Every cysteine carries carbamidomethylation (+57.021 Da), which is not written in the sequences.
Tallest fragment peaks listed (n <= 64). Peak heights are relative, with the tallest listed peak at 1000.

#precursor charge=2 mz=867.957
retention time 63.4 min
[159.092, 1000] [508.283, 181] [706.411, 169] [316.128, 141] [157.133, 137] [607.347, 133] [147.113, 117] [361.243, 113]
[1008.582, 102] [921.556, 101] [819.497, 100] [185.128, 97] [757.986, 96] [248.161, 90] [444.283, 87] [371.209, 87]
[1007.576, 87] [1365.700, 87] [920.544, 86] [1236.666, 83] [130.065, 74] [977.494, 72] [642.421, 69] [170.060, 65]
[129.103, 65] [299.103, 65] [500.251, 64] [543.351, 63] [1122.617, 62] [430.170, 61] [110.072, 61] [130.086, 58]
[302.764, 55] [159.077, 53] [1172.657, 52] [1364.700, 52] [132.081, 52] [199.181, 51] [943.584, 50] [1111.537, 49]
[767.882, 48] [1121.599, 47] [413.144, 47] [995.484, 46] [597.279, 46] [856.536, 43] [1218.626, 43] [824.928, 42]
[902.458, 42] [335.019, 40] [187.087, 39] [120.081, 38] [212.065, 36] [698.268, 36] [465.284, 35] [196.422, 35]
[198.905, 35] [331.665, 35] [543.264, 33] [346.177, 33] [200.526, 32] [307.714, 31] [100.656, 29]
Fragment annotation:
m/z 147.113: y1
m/z 248.161: y2
m/z 361.243: y3
m/z 508.283: y4
m/z 607.347: y5
m/z 706.411: y6
m/z 819.497: y7
m/z 920.544: y8
m/z 1007.576: y9
m/z 1364.700: y12
m/z 185.128: b2
m/z 371.209: b3
m/z 500.251: b4
m/z 129.103: y1-H2O
m/z 130.086: y1-NH3
m/z 444.283: y4-CH4SO
m/z 543.351: y5-CH4SO
m/z 642.421: y6-CH4SO
m/z 943.584: y9-CH4SO
m/z 1218.626: y11-NH3
m/z 1111.537: b10-NH3
m/z 157.133: a2
m/z 316.128: internal WE
m/z 346.177: internal VVM(+15.99)
m/z 430.170: internal WEN
m/z 159.092: imm. W
m/z 1008.582: y9 isotope
Peptide matches:
#1 ALWENNSTIVVM(+15.99)LTK [high]
Monoisotopic mass: 1733.9022 Da; Explained intensity: 64%; Cleavages seen: 12 of 14; Neutral mass: 1733.899 Da

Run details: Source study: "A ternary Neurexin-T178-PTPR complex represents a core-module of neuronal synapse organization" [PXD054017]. Species listed for the study: Mus musculus and Rattus norvegicus. The protease here was trypsin.